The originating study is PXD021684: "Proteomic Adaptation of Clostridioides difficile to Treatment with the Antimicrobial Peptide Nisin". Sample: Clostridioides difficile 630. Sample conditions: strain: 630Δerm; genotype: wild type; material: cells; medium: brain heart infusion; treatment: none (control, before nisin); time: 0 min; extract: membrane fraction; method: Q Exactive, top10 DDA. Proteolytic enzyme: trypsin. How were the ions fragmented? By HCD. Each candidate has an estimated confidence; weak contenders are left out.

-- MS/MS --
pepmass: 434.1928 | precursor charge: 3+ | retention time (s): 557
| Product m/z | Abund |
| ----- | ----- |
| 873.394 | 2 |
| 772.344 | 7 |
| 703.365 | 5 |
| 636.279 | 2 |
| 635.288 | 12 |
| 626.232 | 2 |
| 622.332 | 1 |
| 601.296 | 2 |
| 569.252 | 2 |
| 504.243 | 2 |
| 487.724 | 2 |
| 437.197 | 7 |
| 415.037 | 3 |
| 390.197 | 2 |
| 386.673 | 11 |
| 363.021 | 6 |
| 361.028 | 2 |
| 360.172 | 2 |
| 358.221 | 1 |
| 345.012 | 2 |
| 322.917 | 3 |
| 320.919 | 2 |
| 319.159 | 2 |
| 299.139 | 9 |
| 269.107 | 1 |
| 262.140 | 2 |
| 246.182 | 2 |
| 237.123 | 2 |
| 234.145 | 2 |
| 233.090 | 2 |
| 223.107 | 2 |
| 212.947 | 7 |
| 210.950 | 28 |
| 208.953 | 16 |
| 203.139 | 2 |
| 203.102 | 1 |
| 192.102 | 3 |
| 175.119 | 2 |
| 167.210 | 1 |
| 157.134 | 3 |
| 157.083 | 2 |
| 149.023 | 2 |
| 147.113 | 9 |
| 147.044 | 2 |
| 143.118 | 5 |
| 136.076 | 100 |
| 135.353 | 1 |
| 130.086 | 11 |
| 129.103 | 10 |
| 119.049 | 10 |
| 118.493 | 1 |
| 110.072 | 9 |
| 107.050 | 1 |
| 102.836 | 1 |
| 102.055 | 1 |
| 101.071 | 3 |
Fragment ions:
147.113  y1
262.140  y2
319.159  y3
390.197  y4
504.243  y5
635.288  y6
772.344  y7
386.673  y7(2+)
873.394  y8
437.197  y8(2+)
487.724  y9(2+)
569.252  y10(2+)
129.103  y1-H2O
130.086  y1-NH3
299.139  a2
203.102  internal-TT
269.107  internal-HM
110.072  immonium H
136.076  immonium Y
First choice: YYTTHMNAGDK
Confidence: very high, 99%
Modifications: none
Elemental formula: C56H81N15O19S
Calculated mass: 1299.5554 Da
Mass error: +0.9 ppm
Matched intensity: 60%
Cleavages seen: 10 of 10
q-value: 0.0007
Protein match: PTS system, beta-glucoside-specific IIABC component, bglF5 (bglF5, Q184X5)
Residues: 547-557
Measured neutral mass: 1299.557 Da
Order not fixed by the main ion series: none